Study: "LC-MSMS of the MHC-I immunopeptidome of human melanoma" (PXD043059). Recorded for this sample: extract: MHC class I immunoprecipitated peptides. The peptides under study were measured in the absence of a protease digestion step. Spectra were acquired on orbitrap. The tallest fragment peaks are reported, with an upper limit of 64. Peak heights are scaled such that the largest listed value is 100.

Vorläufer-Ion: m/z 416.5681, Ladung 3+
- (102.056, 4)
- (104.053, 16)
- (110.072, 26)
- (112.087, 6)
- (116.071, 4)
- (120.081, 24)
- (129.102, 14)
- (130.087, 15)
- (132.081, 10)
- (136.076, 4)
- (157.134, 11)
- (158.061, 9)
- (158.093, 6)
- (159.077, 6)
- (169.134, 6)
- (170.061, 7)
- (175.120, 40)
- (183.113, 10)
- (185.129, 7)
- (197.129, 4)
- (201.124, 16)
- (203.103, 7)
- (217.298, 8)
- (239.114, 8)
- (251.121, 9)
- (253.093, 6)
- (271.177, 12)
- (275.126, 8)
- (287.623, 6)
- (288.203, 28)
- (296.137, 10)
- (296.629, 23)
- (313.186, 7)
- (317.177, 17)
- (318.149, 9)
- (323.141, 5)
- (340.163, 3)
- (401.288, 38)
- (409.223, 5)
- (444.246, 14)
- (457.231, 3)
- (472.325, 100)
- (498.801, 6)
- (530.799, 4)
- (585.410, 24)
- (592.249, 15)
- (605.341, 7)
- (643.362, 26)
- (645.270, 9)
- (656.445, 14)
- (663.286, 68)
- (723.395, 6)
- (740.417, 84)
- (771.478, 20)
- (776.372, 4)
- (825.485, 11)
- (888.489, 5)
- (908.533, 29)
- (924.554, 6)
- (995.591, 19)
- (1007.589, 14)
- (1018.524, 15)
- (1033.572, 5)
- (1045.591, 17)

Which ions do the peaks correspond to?
- y(1), 175.120
- y(2), 288.203
- y(3), 401.288
- y(4), 472.325
- y(5), 585.410
- y(6), 656.445
- y(7), 771.478
- y(8), 908.533
- y(9), 1045.591
- b(2), 203.103
- b(3), 340.163
- b(4)^2+, 239.114
- b(5), 592.249
- b(5)^2+, 296.629
- b(6), 663.286
- b(7), 776.372
- y(1)-17, 158.093
- y(2)-17, 271.177
- b(5)-18^2+, 287.623
- b(6)-18, 645.270
- b(6)-18^2+, 323.141
- int(AL-28), 157.134
- int(AL), 185.129
- int(HD), 253.093
- int(HH), 275.126
- Imm-H, 110.072
- Imm-R-17, 112.087

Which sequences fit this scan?
* TTHHDALAILR, 99%

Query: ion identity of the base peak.
m/z 472.325: y(4), the last 4 residues (AILR), charge 1+.

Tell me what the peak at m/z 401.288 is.
Identity of m/z 401.288: y(3) - the last 3 residues (ILR), charge 1+.

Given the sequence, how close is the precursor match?
The calculated m/z equals 416.5667; accordingly, the error equals +3.4 ppm.